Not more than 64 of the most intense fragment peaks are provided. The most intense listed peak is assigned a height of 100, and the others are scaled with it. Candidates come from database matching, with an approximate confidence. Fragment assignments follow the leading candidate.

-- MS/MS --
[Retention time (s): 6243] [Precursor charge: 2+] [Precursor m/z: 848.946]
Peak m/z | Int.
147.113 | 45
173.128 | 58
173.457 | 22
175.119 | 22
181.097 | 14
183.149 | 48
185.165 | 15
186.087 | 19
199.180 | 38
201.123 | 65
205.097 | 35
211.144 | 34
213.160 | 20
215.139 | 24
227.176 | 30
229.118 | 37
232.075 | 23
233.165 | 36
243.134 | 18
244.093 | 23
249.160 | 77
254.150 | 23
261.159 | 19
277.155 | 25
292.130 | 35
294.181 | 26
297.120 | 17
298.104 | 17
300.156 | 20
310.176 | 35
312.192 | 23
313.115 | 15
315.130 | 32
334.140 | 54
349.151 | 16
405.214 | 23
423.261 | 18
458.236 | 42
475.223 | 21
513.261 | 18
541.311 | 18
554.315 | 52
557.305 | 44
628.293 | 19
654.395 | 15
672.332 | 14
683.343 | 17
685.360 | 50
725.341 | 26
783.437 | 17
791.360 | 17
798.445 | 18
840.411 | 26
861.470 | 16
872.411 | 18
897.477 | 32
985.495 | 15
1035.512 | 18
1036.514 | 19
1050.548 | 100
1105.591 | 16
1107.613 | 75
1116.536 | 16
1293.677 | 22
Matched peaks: 147.113: y1 | 423.261: y3 | 840.411: y7 | 1050.548: y9 | 201.123: b2 | 405.214: b4 | 173.128: a2
Likeliest peptide: SIFGEIPISSNEYIK
ID confidence: good
Alternative assignments: nothing close
Bond coverage: 6 of 14
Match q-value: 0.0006
From protein: AbiEi antitoxin C-terminal domain-containing protein (HMPREF0397_2123, D5RFY8)
Location: 62-76
Species: Fusobacterium nucleatum

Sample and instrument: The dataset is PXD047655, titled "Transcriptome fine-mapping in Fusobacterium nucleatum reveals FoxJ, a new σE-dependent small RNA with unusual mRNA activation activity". Source species: Fusobacterium nucleatum subsp. nucleatum ATCC 23726. Experimental condition: strain: ATCC 23726; material: cells; genome: NZ_CP028109.1. Digestion of the proteins employed trypsin. Fragmentation by HCD; spectra measured on Orbitrap Fusion.